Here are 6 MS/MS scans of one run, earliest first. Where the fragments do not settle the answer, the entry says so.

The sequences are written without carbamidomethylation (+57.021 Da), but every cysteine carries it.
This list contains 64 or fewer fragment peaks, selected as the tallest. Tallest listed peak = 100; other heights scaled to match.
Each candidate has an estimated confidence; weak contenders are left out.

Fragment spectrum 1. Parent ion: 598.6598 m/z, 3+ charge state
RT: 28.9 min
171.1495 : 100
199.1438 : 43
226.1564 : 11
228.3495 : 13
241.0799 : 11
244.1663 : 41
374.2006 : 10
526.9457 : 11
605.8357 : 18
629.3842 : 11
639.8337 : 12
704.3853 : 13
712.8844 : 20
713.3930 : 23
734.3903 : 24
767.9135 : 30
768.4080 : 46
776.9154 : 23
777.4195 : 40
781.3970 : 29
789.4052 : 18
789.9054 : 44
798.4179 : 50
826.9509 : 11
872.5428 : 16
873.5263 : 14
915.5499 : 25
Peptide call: VVQEQGTHPK[Carbamyl]FQKPK
How sure: 20%
Not ruled out: VVQEQGTHPKFQK[Carbamyl]PK (confidence 10%); something unlisted (confidence 70%)
Peaks accounted for, assuming the first:
- 244.1663: y(2)
- 915.5499: y(7)
- 605.8357: y(10)^2
- 734.3903: y(12)^2
- 798.4179: y(13)^2
- 199.1438: b(2)
- 226.1564: y(2)-H2O
- 789.4052: y(13)-H2O^2
- 789.9054: y(13)-NH3^2
- 171.1495: a(2)

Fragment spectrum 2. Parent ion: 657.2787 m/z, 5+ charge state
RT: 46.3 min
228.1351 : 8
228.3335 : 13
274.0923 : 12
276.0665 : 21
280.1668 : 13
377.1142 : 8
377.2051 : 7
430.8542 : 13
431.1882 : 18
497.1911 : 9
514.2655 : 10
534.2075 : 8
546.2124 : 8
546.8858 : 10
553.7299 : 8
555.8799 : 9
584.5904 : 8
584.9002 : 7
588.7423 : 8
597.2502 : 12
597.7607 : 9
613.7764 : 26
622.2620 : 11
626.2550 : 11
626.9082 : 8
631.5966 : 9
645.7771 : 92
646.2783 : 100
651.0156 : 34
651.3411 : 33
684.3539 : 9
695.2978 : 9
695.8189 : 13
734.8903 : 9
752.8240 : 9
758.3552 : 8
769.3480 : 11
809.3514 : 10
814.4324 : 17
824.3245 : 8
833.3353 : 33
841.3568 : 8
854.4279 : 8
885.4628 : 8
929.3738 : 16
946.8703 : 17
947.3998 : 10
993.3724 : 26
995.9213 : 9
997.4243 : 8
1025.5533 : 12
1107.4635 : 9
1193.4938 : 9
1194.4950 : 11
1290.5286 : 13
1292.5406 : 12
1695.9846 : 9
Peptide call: CDTCDMNVHKQCVINDPSLCGM[Oxidation]DHTEK isolated at M+2
How sure: 75%
Not ruled out: CDTCDMN[Deamidated]VHKQCVINDPSLCGM[Oxidation]DHTEK isolated at M+1 (confidence 5%); CDTCDMNVHKQCVIN[Deamidated]DPSLCGM[Oxidation]DHTEK isolated at M+1 (confidence 5%)
Peaks accounted for, assuming the first:
- 377.2051: y(3)
- 514.2655: y(4)
- 833.3353: y(7)
- 993.3724: y(8)
- 497.1911: y(8)^2
- 553.7299: y(9)^2
- 1193.4938: y(10)
- 597.2502: y(10)^2
- 1290.5286: y(11)
- 645.7771: y(11)^2
- 430.8542: y(11)^3
- 276.0665: b(2)
- 377.1142: b(3)
- 769.3480: y(7)-CH4SO
- 588.7423: y(10)-NH3^2
- 613.7764: y(11)-CH4SO^2
- 929.3738: b(15)-H2O^2
- 431.1882: y(11)^3 13C
- 646.2783: y(11)^2 13C
- 1194.4950: y(10) 13C

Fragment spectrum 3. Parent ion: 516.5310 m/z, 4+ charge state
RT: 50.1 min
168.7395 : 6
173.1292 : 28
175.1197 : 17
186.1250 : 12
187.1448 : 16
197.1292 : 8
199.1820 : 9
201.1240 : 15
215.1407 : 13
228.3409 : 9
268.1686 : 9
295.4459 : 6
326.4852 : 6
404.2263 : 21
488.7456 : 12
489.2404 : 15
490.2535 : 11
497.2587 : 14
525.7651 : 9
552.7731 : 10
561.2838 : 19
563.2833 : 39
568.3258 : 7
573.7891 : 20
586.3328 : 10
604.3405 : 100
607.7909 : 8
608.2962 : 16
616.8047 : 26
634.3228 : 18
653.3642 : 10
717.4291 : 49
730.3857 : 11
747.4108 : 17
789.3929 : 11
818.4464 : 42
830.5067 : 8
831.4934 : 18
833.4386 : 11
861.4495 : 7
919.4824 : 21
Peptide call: GKMSTKEVDQQLLSIQTR isolated at M+1
How sure: 99%
Peaks accounted for:
- 175.1197: y(1)
- 404.2263: y(3)
- 604.3405: y(5)
- 717.4291: y(6)
- 830.5067: y(7)
- 186.1250: b(2)
- 861.4495: b(8)
- 488.7456: b(9)^2
- 552.7731: b(10)^2
- 616.8047: b(11)^2
- 586.3328: y(5)-H2O
- 607.7909: b(11)-H2O^2
- 608.2962: b(11)-NH3^2
- 173.1292: int(LS-CO)
- 201.1240: int(LS)

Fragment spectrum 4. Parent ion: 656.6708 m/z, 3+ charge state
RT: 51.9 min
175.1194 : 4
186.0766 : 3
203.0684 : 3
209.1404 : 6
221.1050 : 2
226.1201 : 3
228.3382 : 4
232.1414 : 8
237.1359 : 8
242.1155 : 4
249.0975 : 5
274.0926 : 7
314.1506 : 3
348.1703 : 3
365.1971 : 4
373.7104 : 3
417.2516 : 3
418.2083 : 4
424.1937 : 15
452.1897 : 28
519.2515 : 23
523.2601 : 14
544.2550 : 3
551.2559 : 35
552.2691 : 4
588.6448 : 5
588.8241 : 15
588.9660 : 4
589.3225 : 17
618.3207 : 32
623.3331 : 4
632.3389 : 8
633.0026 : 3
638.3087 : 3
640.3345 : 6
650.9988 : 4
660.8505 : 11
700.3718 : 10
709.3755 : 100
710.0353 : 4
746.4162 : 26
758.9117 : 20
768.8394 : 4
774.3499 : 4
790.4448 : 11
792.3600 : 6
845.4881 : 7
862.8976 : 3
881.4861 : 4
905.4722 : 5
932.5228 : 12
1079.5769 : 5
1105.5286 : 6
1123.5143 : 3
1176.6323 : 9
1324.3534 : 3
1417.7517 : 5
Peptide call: ADQHVPGSPFSVKVTGEGR
How sure: 99%
Peaks accounted for:
- 175.1194: y(1)
- 232.1414: y(2)
- 418.2083: y(4)
- 519.2515: y(5)
- 618.3207: y(6)
- 746.4162: y(7)
- 373.7104: y(7)^2
- 845.4881: y(8)
- 932.5228: y(9)
- 1079.5769: y(10)
- 1176.6323: y(11)
- 588.8241: y(11)^2
- 632.3389: y(12)^2
- 660.8505: y(13)^2
- 1417.7517: y(14)
- 709.3755: y(14)^2
- 758.9117: y(15)^2
- 452.1897: b(4)
- 551.2559: b(5)
- 792.3600: b(8)
- 1123.5143: b(11)
- 365.1971: y(7)-NH3^2
- 623.3331: y(12)-H2O^2
- 700.3718: y(14)-H2O^2
- 774.3499: b(8)-H2O
- 424.1937: a(4)
- 523.2601: a(5)
- 650.9988: prec-NH3^3
- 209.1404: int(HV-CO)
- 237.1359: int(HV)
- 242.1155: int(PGS)
- 589.3225: y(11)^2 13C

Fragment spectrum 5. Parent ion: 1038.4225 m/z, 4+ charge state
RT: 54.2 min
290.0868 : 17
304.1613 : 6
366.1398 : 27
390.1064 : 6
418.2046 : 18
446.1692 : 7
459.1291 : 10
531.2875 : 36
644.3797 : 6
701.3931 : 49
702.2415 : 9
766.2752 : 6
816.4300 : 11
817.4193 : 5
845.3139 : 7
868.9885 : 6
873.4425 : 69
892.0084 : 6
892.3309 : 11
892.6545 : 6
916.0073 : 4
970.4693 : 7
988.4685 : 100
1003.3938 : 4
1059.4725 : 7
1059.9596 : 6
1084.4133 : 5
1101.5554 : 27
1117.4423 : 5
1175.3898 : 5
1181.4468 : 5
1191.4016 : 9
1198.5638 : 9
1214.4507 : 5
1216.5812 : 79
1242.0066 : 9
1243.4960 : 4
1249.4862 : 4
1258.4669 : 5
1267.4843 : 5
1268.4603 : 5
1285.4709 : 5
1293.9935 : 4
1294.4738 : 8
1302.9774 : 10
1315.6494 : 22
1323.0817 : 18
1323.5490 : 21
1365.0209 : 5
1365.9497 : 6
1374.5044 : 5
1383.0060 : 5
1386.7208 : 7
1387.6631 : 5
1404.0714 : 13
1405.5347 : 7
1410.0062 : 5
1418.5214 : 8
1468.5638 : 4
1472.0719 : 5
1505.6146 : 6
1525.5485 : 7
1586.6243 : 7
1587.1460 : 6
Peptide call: CDNCP[Oxidation]YNHNPDQADTDKNGEGDACAVDIDGDGILNER
How sure: 30%
Not ruled out: CDNCPYNHNP[Oxidation]DQADTDKNGEGDACAVDIDGDGILNER (confidence 25%); CDNCPYNH[Oxidation]NPDQADTDKNGEGDACAVDIDGDGILNER (confidence 15%); something unlisted (confidence 30%)
Peaks accounted for, assuming the first:
- 304.1613: y(2)
- 418.2046: y(3)
- 531.2875: y(4)
- 644.3797: y(5)
- 701.3931: y(6)
- 816.4300: y(7)
- 873.4425: y(8)
- 988.4685: y(9)
- 1101.5554: y(10)
- 1216.5812: y(11)
- 1315.6494: y(12)
- 390.1064: b(3)
- 1191.4016: b(9)
- 702.2415: b(11)^2
- 766.2752: b(12)^2
- 1181.4468: b(20)^2
- 1267.4843: b(22)^2
- 845.3139: b(22)^3
- 1302.9774: b(23)^2
- 868.9885: b(23)^3
- 1383.0060: b(24)^2
- 1418.5214: b(25)^2
- 1525.5485: b(27)^2
- 970.4693: y(9)-H2O
- 1198.5638: y(11)-H2O
- 1258.4669: b(22)-H2O^2
- 1293.9935: b(23)-H2O^2
- 1294.4738: b(23)-NH3^2
- 1374.5044: b(24)-NH3^2
- 1410.0062: b(25)-NH3^2
- 446.1692: int(CAVD)

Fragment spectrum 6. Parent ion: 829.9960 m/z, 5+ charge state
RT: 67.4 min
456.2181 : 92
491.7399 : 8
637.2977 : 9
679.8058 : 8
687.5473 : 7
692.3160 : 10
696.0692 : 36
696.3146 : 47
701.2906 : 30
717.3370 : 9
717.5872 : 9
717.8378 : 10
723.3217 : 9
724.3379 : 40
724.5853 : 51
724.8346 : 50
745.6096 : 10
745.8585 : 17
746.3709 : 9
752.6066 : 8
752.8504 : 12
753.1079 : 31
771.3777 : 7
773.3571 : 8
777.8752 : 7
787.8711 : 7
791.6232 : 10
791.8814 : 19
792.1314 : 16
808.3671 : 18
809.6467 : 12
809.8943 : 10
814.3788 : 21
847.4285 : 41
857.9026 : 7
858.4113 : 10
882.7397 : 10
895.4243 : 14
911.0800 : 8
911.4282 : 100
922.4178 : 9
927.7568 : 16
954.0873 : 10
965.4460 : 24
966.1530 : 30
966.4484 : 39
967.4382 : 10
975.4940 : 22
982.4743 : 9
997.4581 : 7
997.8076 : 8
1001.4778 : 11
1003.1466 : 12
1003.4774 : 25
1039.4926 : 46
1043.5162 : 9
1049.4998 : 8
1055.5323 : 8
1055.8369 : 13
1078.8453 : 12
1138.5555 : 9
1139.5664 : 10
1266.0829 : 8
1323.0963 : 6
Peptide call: LHGEQMASYFGHSVAVTDVN[Deamidated]GDGRHDLLVGAPLYM[Oxidation]ESR
How sure: 60%
Not ruled out: LHGEQMASYFGHSVAVTDVNGDGRHDLLVGAPLYM[Oxidation]ESR isolated at M+1 (confidence 30%)
Peaks accounted for, assuming the first:
- 701.2906: y(5)
- 814.3788: y(6)
- 911.4282: y(7)
- 456.2181: y(7)^2
- 982.4743: y(8)
- 491.7399: y(8)^2
- 1039.4926: y(9)
- 1138.5555: y(10)
- 1001.4778: y(18)^2
- 696.3146: b(6)
- 679.8058: b(12)^2
- 723.3217: b(13)^2
- 808.3671: b(15)^2
- 857.9026: b(16)^2
- 1003.4774: b(28)^3
- 637.2977: y(5)-CH4SO
- 847.4285: y(7)-CH4SO
- 965.4460: y(8)-NH3
- 975.4940: y(9)-CH4SO
- 858.4113: b(16)^2 13C
- 1139.5664: y(10) 13C

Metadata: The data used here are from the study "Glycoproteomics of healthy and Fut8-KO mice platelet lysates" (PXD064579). The sample originates from Mus musculus. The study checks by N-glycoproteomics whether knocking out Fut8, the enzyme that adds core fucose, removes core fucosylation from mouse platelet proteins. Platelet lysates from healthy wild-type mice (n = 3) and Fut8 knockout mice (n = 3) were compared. Experimental condition: material: platelet lysate; extract: HILIC glycopeptide enrichment of tryptic peptides. The proteins underwent trypsin digestion. For these measurements the instrument was Orbitrap Exploris 480 and fragmentation was done by HCD.